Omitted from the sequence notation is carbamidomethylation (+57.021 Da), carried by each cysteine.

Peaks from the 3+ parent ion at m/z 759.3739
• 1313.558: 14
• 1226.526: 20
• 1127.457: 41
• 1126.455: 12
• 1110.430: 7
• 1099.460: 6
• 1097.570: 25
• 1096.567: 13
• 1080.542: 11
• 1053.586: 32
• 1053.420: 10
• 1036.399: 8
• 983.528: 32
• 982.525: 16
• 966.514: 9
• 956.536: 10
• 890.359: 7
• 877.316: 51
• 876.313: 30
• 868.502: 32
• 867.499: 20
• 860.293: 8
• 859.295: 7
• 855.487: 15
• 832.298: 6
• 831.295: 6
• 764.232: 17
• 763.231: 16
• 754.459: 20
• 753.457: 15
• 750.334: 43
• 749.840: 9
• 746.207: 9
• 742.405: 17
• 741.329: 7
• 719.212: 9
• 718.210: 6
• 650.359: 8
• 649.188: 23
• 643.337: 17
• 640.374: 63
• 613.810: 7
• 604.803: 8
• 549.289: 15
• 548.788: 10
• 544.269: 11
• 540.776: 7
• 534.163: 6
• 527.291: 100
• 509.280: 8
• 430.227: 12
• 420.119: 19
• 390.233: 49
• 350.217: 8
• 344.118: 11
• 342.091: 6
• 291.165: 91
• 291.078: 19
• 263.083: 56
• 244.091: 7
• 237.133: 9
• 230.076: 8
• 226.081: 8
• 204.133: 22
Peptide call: GSNGPAGEGYYVAPTLVVNPDAK
Est. probability: 0.90
Formula: C101H154N26O34
Monoisotopic mass: 2275.1121 Da
Matched intensity: 11%
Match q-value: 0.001
Measured neutral mass: 2275.100 Da
Order not shown by the fragments: G1-Y10, V12-A13, P20-K23
Interpreted peaks: 430.227 y4+; 544.269 y5+; 643.337 y6+; 742.405 y7+; 855.487 y8+; 890.359 b10+; 956.536 y9+; 1036.399 b11-NH3+; 1053.420 b11+; 1053.586 y10+

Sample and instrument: Protease: trypsin. Fragment spectra were generated by HCD and measured on Orbitrap Fusion Lumos.